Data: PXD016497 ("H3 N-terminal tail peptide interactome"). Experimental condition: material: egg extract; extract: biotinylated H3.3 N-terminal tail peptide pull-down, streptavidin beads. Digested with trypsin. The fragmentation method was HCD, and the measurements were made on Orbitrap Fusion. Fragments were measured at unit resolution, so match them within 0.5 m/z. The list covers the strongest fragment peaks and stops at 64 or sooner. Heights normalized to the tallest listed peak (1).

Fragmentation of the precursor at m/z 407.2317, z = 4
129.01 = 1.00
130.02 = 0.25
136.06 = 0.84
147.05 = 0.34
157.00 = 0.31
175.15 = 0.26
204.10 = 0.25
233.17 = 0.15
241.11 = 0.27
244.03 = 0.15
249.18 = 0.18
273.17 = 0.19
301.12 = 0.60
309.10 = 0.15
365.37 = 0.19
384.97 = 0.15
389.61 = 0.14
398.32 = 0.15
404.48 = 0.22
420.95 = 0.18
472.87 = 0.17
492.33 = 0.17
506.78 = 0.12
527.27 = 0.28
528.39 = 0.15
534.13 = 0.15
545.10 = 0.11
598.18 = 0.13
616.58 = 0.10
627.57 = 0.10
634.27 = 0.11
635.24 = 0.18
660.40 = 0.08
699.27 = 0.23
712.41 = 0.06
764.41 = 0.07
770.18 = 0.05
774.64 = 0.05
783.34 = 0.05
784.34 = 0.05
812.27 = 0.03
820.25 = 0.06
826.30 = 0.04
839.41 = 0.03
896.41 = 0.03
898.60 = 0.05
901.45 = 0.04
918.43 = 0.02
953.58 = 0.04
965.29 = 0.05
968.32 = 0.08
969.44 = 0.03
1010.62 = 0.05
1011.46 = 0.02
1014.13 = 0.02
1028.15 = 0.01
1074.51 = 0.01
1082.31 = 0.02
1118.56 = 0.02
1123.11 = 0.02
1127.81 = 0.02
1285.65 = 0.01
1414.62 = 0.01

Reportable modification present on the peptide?
Yes. The peptide carries the following: oxidation on M13.

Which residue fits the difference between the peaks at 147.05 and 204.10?
Between the peaks lies a gap of 57.05, matching glycine (G), for which the residue mass is 57.02.

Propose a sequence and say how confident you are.
- ALKDVKGQIGAPM[Oxidation]PGK (99%)

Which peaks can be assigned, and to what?
129.01 y1-H2O
147.05 y1
157.00 a2 or b3 2+
204.10 y2
273.17 y5 2+
301.12 y3
309.10 y6 2+
420.95 b8 2+
527.27 b5
545.10 y5
598.18 y6-H2O
712.41 b7
953.58 b9
1010.62 b10
1011.46 b10 iso1

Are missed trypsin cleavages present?
The chain stayed uncut after K3 and K6, which makes 2.

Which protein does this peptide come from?
Pyruvate carboxylase (LOC108715122, A0A1L8GCZ4), residues 1103 to 1118 (other genes whose proteins hold it: 1).

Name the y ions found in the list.
y1, y2, y3, y5 and y6.

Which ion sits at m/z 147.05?
What appears at m/z 147.05 is y1, namely the last residue (K), charge 1+.